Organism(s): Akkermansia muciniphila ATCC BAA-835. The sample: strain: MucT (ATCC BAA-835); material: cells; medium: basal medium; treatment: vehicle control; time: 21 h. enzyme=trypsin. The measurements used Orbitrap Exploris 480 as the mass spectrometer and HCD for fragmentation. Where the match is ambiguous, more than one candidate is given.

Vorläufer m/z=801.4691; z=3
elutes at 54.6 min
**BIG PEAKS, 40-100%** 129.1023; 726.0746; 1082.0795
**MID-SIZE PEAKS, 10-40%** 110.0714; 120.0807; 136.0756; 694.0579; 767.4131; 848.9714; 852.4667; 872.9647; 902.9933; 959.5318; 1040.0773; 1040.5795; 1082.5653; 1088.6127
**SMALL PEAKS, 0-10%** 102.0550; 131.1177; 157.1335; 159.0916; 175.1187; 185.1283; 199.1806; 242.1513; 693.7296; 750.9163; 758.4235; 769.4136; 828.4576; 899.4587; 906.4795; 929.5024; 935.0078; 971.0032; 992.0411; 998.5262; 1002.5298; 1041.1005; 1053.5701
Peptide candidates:
- LLPPLNVSEEEIQQALAIIRR [90%]
Modified residues: none | Molecular formula: C107H184N30O32 | Matched intensity: 30% | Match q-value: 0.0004 | Protein match: Acetylornithine and succinylornithine aminotransferase (Amuc_0872, B2UQH0) | Order not shown by the fragments: P4-L5, N6-V7, S8-R20
Ions assigned: 175.1187 = y(1)+, 828.4576 = y(14)++, 935.0078 = y(16)++, 1040.0773 = y(18)++, 1088.6127 = y(19)++, 726.0746 = y(19)+++, 199.1806 = a(2)+, 102.0550 = imm E, 1040.5795 = y(18)++ iso1